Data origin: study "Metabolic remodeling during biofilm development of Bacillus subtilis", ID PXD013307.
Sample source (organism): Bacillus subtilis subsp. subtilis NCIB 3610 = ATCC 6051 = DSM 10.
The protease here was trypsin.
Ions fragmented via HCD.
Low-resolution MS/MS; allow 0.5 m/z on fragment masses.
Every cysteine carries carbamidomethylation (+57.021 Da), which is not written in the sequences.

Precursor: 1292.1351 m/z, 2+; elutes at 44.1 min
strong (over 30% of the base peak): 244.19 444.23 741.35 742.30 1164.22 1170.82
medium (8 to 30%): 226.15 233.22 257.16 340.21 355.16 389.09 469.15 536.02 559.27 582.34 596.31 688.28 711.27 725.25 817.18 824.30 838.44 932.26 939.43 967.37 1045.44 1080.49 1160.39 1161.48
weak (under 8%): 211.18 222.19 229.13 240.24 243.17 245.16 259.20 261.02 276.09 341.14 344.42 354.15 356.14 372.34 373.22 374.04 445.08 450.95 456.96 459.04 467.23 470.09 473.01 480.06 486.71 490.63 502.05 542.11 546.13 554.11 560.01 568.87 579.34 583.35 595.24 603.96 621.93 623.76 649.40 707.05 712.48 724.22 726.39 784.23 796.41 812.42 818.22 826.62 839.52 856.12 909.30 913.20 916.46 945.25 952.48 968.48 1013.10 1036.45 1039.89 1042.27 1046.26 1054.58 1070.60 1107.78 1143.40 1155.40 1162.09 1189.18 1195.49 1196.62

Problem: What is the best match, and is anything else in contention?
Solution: KKPLEELELDDLDLDEEDAEPK (99%)

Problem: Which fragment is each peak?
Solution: 226.15 y2-18, 229.13 a2, 244.19 y2, 257.16 b2, 354.15 b3, 355.16 y3-18, 373.22 y3, 444.23 y4, 445.08 y4+i, 467.23 b4, 559.27 y5, 579.34 b5-17, 596.31 b5, 688.28 y6, 725.25 b6, 726.39 b6+i, 817.18 y7, 818.22 y7+i, 838.44 b7, 839.52 b7+i, 932.26 y8, 939.43 a8, 967.37 b8, 968.48 b8+i, 1045.44 y9, 1046.26 y9+i, 1080.49 b9, 1143.40 y10-17, 1160.39 y10, 1161.48 y10+i, 1164.22 y20(2+), 1170.82 b20(2+), 1195.49 b10

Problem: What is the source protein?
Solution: Electron transfer flavoprotein subunit beta (etfB, P94550), residues 196 to 217.

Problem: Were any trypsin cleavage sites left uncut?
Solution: Missed after K1; count 1.